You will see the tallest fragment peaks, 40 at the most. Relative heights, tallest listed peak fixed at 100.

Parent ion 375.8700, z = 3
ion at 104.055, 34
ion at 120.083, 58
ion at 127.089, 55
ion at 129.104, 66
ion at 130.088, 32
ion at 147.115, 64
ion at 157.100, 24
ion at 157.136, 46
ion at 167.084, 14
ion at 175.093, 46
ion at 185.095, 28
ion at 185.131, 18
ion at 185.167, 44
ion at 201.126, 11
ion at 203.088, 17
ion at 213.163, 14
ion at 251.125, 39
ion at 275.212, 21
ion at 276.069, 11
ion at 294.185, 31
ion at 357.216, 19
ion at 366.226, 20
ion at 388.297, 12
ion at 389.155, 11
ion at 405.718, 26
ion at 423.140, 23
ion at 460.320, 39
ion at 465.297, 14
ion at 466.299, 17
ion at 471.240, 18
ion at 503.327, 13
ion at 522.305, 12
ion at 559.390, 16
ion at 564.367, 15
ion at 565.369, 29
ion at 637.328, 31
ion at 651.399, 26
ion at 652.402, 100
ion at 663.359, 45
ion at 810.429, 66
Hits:
1) LAMFC[Carbamidomethyl]DIKK, probability 0.99
Theoretical neutral mass: 1124.5722 Da
Backbone bonds with an ion: 7 of 8
Source protein: CTP synthase (pyrG, A0A1D2JY35)
Organism: Brochothrix thermosphacta
Observed mass: 1124.588 Da
Residues the ladder does not order: L1-A2
Matched peaks:
ion at 104.055, 34 (immonium M)
ion at 120.083, 58 (immonium F)
ion at 127.089, 55 (?)
ion at 129.104, 66 (y(1)-H2O)
ion at 130.088, 32 (y(1)-NH3)
ion at 147.115, 64 (y(1))
ion at 157.100, 24 (?)
ion at 157.136, 46 (a(2))
ion at 167.084, 14 (?)
ion at 175.093, 46 (?)
ion at 185.095, 28 (?)
ion at 185.131, 18 (b(2))
ion at 185.167, 44 (?)
ion at 201.126, 11 (?)
ion at 203.088, 17 (?)
ion at 213.163, 14 (?)
ion at 251.125, 39 (?)
ion at 275.212, 21 (y(2))
ion at 276.069, 11 (?)
ion at 294.185, 31 (?)
ion at 357.216, 19 (int. DIK)
ion at 366.226, 20 (?)
ion at 388.297, 12 (y(3))
ion at 389.155, 11 (int. C[Carbamidomethyl]DI)
ion at 405.718, 26 (y(6)++)
ion at 423.140, 23 (int. FC[Carbamidomethyl]D)
ion at 460.320, 39 (?)
ion at 465.297, 14 (?)
ion at 466.299, 17 (?)
ion at 471.240, 18 (y(7)++)
ion at 503.327, 13 (y(4))
ion at 522.305, 12 (?)
ion at 559.390, 16 (?)
ion at 564.367, 15 (?)
ion at 565.369, 29 (?)
ion at 637.328, 31 (?)
ion at 651.399, 26 (?)
ion at 652.402, 100 (?)
ion at 663.359, 45 (y(5))
ion at 810.429, 66 (y(6))

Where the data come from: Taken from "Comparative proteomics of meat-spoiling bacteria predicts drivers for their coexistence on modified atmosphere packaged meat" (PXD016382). Experimental condition: material: bacterial cells; medium: meat simulation medium; time: exponential growth phase. Proteolysis: trypsin. Tandem mass spectra were obtained on Q Exactive HF-X by means of HCD fragmentation.